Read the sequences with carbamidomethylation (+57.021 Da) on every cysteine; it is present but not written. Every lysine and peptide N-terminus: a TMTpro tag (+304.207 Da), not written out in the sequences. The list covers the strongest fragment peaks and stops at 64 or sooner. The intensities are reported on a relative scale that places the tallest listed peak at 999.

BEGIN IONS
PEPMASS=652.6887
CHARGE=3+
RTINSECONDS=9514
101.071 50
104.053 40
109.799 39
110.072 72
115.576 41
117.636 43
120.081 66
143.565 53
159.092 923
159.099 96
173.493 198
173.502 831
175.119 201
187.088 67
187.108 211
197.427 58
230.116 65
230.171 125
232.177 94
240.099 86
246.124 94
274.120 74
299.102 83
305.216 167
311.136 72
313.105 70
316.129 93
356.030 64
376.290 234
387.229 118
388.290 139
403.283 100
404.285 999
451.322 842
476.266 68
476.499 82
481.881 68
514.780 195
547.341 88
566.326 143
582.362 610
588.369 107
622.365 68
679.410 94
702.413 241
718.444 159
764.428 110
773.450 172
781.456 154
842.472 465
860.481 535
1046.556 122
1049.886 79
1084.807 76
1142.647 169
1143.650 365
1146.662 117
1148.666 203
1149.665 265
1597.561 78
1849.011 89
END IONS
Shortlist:
1) VPSNASWEQAMK (99%)
Mods: only the fixed ones
Calculated monoisotopic mass: 1955.0432 Da
Matched intensity: 53%
Bonds covered: 9 of 11
Neutral mass: 1955.044 Da
Order not shown by the fragments: P2-S3, Q9-A10
Peak identities: b1 (404.285), immonium W (159.092), y1 (451.322), y2 (582.362), b6 (860.481), b6-H2O (842.472), b4 (702.413), a1 (376.290), b5 (773.450), tag ion (305.216), y4 (781.456), b7 (1046.556), y4-NH3 (764.428), b3 (588.369), int. SW-CO (246.124), int. WE (316.129), int. SW (274.120), immonium Q (101.071), immonium M (104.053)

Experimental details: The sample under study is from Mus musculus. Proteolysis: trypsin. Instrument = Orbitrap Fusion; fragmentation = HCD.